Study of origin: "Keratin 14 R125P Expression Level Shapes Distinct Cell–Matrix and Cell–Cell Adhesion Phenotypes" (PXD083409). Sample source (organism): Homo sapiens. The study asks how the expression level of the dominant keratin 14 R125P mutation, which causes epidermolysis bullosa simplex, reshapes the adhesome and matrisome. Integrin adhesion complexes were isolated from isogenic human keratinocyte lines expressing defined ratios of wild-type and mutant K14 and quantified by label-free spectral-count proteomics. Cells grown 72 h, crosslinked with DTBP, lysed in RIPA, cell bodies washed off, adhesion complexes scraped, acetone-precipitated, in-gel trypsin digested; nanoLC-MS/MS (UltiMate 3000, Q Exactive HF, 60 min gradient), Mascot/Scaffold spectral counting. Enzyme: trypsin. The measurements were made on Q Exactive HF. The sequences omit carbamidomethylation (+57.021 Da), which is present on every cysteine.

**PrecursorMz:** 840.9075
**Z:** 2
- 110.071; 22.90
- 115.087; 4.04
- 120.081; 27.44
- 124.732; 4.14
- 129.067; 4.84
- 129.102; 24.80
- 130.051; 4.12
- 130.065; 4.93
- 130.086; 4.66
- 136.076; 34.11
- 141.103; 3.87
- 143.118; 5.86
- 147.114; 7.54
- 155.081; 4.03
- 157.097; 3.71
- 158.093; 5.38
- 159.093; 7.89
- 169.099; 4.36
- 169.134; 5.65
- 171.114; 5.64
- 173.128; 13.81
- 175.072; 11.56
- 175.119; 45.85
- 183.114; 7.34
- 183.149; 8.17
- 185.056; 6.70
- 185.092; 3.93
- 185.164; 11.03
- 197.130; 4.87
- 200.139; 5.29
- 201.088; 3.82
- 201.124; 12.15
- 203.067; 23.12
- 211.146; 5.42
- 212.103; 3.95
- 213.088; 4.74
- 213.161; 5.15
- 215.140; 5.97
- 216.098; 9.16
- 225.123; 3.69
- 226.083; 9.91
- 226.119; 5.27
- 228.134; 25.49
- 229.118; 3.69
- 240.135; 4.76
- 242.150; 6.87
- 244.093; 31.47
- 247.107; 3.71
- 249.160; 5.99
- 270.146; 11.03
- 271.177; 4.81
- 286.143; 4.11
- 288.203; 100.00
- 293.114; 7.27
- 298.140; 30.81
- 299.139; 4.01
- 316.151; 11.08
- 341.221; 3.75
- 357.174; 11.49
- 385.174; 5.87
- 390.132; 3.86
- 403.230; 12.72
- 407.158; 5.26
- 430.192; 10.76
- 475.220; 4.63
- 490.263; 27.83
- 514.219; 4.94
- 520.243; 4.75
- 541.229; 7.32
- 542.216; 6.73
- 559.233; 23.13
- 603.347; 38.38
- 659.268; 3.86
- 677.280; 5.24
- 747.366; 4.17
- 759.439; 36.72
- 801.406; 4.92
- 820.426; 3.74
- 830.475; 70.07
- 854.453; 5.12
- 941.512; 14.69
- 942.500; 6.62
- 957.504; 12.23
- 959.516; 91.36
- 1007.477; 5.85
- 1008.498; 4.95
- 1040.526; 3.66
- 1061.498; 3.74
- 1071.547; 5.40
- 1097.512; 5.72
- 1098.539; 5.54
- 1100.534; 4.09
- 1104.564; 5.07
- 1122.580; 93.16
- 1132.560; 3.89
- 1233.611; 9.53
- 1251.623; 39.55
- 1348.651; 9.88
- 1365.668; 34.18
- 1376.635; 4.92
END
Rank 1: DSLNEYEAK[+27.9949]LSDLR
Match probability: 0.90
Formula: C71H113N19O28; Calculated monoisotopic mass: 1679.8002 Da; Mass error: +0.1 ppm; Explained intensity: 72%; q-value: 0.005; Observed mass: 1679.800 Da
Labelled peaks: y2 (288.203), y9 (1122.580), y8 (959.516), y7 (830.475), y1 (175.119), y10 (1251.623), y5 (603.347), y6 (759.439), y11 (1365.668), immonium Y (136.076), int NE (244.093), b3-H2O (298.140), y4 (490.263), int LN (228.134), b5 (559.233), b2 (203.067), y8-H2O (941.512), int SL-CO (173.128), y3 (403.230), int SL (201.124), a2 (175.072), int LNE (357.174), b3 (316.151), b4 (430.192), int NE-H2O (226.083), y11-NH3 (1348.651), y10-H2O (1233.611), int NE-CO (216.098), int SL-H2O (183.114), b5-H2O (541.229), int EY (293.114), b2-H2O (185.056), y1-NH3 (158.093), int LN-CO (200.139), int NEY (407.158), y9-H2O (1104.564), y2-NH3 (271.177), int LNEY (520.243), int EA (201.088), int AK[+27.9949]L (341.221), int DL (229.118)